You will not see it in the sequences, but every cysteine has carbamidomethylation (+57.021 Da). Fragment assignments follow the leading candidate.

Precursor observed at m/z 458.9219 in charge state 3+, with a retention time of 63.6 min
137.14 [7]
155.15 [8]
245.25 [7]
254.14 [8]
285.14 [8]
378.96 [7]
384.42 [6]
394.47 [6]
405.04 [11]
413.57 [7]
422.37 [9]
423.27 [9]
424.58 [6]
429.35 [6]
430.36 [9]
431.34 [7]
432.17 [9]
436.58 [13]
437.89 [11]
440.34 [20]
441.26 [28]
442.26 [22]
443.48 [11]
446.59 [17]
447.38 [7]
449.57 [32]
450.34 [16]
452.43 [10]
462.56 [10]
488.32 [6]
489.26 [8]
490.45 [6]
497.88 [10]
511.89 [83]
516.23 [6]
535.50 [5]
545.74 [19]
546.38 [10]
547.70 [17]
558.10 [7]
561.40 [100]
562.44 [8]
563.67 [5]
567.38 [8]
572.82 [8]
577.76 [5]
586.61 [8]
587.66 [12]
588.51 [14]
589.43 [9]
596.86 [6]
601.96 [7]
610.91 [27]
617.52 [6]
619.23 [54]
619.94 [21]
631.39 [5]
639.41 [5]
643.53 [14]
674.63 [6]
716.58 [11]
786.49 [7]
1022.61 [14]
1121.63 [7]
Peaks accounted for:
m/z 155.15: y1
m/z 254.14: y2
m/z 452.43: y4
m/z 567.38: y5
m/z 488.32: y8^2+
m/z 545.74: y9^2+
m/z 619.23: y10^2+
m/z 285.14: b2
m/z 462.56: b7^2+
m/z 1022.61: b8
m/z 511.89: b8^2+
m/z 1121.63: b9
m/z 561.40: b9^2+
m/z 137.14: y1-H2O
m/z 601.96: b10-H2O^2+
m/z 405.04: b6^2+ or y7^2+
Rank 1: HFDR[Label:13C(6)15N(4)]IEDVVVK[Label:13C(6)15N(2)]
Certainty: 99%
Competing matches: none
Mods: a heavy SILAC label on R4 and a heavy SILAC label on K11 | Chemical formula: C49[13C]12H97N11[15N]6O18 | Precursor error: +1.2 ppm | Bonds covered: 8 of 10 | Taxon: Staphylococcus aureus | Measured neutral mass: 1373.744 Da | Order not shown by the fragments: R4-E6

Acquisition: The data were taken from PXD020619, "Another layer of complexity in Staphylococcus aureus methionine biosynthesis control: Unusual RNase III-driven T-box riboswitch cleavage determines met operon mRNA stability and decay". Species of origin: Staphylococcus aureus subsp. aureus str. Newman. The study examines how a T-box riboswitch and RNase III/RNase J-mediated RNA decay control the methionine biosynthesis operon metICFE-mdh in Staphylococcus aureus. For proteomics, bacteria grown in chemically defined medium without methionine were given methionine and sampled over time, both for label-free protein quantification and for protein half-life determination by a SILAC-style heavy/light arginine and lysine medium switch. The protease used was trypsin. These are CID spectra. Low-resolution MS/MS; allow 0.5 m/z on fragment masses.